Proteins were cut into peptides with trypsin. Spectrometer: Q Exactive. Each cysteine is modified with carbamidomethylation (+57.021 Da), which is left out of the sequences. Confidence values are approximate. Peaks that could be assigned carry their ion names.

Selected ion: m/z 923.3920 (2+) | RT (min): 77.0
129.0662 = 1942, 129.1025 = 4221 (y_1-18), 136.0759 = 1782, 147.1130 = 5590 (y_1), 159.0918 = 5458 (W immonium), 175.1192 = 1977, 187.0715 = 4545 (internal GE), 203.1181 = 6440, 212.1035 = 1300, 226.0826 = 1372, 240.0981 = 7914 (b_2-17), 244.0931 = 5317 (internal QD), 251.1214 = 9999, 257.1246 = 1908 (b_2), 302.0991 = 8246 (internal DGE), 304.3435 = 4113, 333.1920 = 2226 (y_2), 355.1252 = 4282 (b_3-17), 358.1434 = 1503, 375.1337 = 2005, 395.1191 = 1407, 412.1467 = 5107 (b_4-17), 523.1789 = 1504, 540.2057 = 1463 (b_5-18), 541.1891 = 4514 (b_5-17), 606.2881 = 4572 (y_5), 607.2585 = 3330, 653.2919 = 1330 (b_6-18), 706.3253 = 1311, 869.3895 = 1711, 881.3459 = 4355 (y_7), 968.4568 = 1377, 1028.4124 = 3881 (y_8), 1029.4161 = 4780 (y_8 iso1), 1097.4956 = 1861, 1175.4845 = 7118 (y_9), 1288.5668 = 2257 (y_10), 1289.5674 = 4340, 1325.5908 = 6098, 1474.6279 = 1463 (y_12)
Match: QQDGEIFFCDGSEWK (99%)
Modifications: only the fixed ones
Theoretical neutral mass: 1844.7676 Da
Intensity explained: 62%
Backbone bonds with an ion: 9 of 14
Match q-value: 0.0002
Residues the ladder does not order: G4-E5, C9-D10, G11-E13